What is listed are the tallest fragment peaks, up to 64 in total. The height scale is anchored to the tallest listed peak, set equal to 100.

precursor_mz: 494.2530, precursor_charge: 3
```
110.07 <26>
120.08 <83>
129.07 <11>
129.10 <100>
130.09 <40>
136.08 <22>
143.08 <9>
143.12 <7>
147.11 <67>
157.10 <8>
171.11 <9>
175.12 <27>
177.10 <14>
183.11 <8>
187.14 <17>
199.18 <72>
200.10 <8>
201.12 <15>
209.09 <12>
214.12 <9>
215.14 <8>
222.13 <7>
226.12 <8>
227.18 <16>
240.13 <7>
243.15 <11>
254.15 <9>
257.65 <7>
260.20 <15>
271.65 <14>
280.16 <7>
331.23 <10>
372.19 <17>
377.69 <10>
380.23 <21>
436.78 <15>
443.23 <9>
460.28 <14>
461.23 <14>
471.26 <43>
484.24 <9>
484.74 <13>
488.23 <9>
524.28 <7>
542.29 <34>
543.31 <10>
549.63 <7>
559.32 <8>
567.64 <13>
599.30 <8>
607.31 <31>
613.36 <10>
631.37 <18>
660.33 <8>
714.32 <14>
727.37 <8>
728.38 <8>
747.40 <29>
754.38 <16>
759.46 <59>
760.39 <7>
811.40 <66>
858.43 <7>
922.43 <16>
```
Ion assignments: 147.11: y1 +K, 260.20: y2 +I, 331.23: y3 +A, 460.28: y4 +E, 607.31: y5 +M[+15.9949], 754.38: y6 +F, 377.69: y6++, 811.40: y7 +G, 243.15: b2 +NK, 372.19: b3 +E, 471.26: b4 +V, 542.29: b5 +A, 271.65: b5++, 727.37: b7 +QG, 129.10: y1-H2O, 130.09: y1-NH3, 543.31: y5-CH4SO, 747.40: y7-CH4SO, 922.43: y8-NH3, 461.23: y8-H2O++, 226.12: b2-NH3, 524.28: b5-H2O, 143.12: internal-VA-CO, 171.11: internal-VA, 200.10: internal-AQ, 120.08: immonium F
Peptide call: NKEVAQGFM[+15.9949]EAIK, 99%
Modifications: oxidation on M9 | Chemical formula: C64H105N17O21S | Calculated monoisotopic mass: 1479.7392 Da | Intensity explained: 55% | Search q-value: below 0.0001 | Taxon: Drosophila melanogaster | Precursor neutral mass: 1479.737 Da | Order taken from the database: N1-K2

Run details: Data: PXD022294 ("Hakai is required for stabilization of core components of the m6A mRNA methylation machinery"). Derived from Drosophila melanogaster. Conditions of this sample: strain: S2R+; material: cells; genotype: control knockdown (lacZ dsRNA). Protease for the digest: trypsin. Mass spectrometer Q Exactive Plus, fragmentation HCD.